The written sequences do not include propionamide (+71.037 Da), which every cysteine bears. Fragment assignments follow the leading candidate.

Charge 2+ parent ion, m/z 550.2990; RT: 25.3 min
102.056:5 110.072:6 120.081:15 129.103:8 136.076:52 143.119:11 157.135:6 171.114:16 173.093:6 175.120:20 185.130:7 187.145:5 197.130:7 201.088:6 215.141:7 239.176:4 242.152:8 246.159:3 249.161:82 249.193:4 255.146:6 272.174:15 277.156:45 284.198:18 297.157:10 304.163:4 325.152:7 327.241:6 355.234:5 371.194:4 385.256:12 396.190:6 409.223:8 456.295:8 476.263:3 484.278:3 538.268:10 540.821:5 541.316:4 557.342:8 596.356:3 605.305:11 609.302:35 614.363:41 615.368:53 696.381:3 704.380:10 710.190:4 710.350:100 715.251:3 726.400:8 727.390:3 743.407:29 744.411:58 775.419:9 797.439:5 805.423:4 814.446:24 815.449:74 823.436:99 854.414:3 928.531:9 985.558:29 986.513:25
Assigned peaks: 102.056 = imm. E, 136.076 = imm. Y, 173.093 = internal-TA, 175.120 = y1, 187.145 = internal-IT-28, 197.130 = internal-IT-18, 201.088 = internal-AE, 215.141 = internal-IT, 246.159 = y2, 249.161 = a2, 277.156 = b2, 409.223 = y3, 538.268 = y4, 609.302 = y5, 710.350 = y6, 805.423 = y7-18, 823.436 = y7, 986.513 = y8
Likeliest peptide: LYITAEYAR 0.90
Elemental formula: C51H78N12O15 | Calculated monoisotopic mass: 1098.5710 Da | Mass error: +11.3 ppm | Intensity explained: 47% | Backbone bonds with an ion: 8 of 8 | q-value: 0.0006 | Protein match: phosphoenolpyruvate carboxykinase (ATP) (SAMN02745219_01648, A0A1M6G6F9) | Protein positions: 108-116 | Residues the ladder does not order: none

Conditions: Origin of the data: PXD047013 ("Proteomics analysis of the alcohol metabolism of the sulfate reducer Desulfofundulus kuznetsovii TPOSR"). The sample material stems from Desulfofundulus sp. TPOSR. Sample details: strain: TPOSR (DSM 110707); genome: GCF_011393055.1; material: cells; treatment: lactate (20 mM) as electron donor; time: mid-exponential phase. Digestion enzyme: trypsin. The instrument in this experiment was Orbitrap Exploris 480; ions were fragmented by HCD.